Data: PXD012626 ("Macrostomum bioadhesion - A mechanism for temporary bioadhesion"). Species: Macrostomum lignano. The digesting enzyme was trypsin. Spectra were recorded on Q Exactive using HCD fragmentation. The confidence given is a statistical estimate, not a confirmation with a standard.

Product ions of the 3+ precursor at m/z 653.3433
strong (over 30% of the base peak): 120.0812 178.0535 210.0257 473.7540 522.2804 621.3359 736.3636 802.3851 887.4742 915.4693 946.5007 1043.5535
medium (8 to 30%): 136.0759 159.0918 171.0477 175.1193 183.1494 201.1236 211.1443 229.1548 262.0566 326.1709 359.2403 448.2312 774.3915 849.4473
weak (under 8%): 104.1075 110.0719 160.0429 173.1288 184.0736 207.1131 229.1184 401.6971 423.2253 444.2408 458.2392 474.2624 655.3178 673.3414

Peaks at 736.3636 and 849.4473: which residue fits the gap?
Between the peaks lies a gap of 113.0837, matching leucine or isoleucine (L/I), for which the residue mass is 113.0841.

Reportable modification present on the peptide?
No, none to report.

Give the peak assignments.
- y1 +R, 175.12
- y3 +AL, 359.24
- y5 +FD, 621.34
- y6 +D, 736.36
- y7 +L, 849.45
- y8 +P, 946.50
- y8++, 473.75
- y9 +P, 1043.55
- y9++, 522.28
- b4, 448.23
- b7 +PGA, 673.34
- b8 +E, 802.39
- b8++, 401.70
- b9 +L, 915.47
- b9++, 458.24
- a2, 207.11
- a8, 774.39
- a9, 887.47
- int. LP-CO, 183.15
- int. LD-CO, 201.12
- int. LP, 211.14
- int. LD, 229.12
- int. PLD, 326.17
- int. PPLD, 423.23
- Imm-F, 120.08

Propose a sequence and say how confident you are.
FSGRPGAELPPLDFDALR
Confidence: 0.99
Alternative assignments: none

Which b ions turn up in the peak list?
b4, b7, b8 and b9.

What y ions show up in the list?
y1, y3, y5, y6, y7, y8 and y9.

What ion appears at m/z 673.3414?
The peak at m/z 673.3414 comes from b7, that is, the first 7 residues (FSGRPGA), charge 1+.

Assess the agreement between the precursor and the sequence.
The computed m/z is 653.3425; the error is therefore +1.2 ppm.